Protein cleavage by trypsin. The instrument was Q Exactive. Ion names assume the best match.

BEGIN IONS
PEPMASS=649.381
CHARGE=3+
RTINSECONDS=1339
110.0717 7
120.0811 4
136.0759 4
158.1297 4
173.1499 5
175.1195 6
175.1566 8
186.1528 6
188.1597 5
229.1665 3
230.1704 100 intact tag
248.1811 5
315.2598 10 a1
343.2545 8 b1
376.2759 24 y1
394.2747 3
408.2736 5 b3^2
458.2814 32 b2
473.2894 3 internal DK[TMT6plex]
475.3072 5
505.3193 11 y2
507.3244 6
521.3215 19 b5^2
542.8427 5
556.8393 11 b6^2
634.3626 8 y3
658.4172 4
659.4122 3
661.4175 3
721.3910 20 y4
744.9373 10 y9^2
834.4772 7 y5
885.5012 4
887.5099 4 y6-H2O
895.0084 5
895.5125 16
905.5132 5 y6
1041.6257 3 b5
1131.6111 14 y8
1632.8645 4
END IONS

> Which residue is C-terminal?
K, lysine.

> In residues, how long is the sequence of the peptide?
It contains 11 residues.

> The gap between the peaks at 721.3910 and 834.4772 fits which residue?
A difference of 113.0862 is observed; it matches leucine or isoleucine (L/I), residue mass 113.0841.

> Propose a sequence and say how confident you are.
[TMT6plex]-IDK[TMT6plex]PEAISEEK[TMT6plex]
P(correct): 99%
Runners-up: none

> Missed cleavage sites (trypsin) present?
None.

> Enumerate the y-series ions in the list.
y1, y2, y3, y4, y5, y6, y8 and y9.

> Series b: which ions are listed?
b1, b2, b3, b5 and b6.